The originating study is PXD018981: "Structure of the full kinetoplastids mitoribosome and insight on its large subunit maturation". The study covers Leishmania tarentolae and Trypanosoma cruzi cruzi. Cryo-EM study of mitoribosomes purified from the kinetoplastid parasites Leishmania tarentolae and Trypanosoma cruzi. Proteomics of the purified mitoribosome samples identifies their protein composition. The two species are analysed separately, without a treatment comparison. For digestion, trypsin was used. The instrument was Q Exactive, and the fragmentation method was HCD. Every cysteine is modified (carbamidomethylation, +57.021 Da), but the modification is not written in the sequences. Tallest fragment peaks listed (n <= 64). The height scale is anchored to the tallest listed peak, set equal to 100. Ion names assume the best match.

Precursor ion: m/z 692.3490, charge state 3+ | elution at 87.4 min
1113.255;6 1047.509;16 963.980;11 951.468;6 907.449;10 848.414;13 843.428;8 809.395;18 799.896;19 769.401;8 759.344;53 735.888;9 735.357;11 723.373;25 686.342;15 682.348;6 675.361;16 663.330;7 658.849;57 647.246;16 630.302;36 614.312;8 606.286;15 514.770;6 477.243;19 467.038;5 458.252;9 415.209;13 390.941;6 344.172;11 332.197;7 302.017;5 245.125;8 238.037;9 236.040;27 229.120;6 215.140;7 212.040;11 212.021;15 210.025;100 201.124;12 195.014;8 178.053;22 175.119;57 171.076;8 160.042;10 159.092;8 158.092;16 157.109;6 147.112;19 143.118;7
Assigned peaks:
y1 175.119
y4 477.243
y5 606.286
y7 848.414
y9 1047.509
y11^2 658.849
y12^2 723.373
y14^2 809.395
b4 458.252
b6 630.302
b7 759.344
b9^2 514.770
b11^2 614.312
b14^2 799.896
b15^2 843.428
b16^2 907.449
y1-H2O 157.109
y1-NH3 158.092
y2-NH3 245.125
y17-NH3^2 963.980
prec-H2O^3 686.342
Peptide: MGLRGDELRAQLEESQSR
P(correct): 0.99
Theoretical neutral mass: 2074.0225 Da | Precursor error: +1.3 ppm | Backbone bonds with an ion: 10 of 17 | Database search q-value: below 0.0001 | Precursor neutral mass: 2074.025 Da